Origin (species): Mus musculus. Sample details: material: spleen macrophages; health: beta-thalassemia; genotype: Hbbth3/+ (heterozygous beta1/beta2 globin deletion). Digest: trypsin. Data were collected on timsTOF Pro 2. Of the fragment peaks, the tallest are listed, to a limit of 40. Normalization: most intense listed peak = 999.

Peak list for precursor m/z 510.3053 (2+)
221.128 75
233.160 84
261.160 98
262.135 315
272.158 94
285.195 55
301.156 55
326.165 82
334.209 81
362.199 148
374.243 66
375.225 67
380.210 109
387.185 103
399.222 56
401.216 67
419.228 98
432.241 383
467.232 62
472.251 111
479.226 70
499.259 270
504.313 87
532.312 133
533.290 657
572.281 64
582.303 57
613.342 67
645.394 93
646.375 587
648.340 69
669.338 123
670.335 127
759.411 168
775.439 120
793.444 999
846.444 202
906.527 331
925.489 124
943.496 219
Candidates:
1. ILFLTGIDK (0.99)
PTMs: none; Mass error: -10.0 ppm; Backbone bonds with an ion: 7 of 8; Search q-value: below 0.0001; Observed mass: 1018.596 Da
Peak labels: internal LF at 261.160, y2 at 262.135, internal LTG at 272.158, b3 at 374.243, y3 at 375.225, internal TGID at 387.185, internal FLTG at 419.228, y4 at 432.241, y5 at 533.290, b6 at 645.394, y6 at 646.375, y7-H2O at 775.439, y7 at 793.444, y8 at 906.527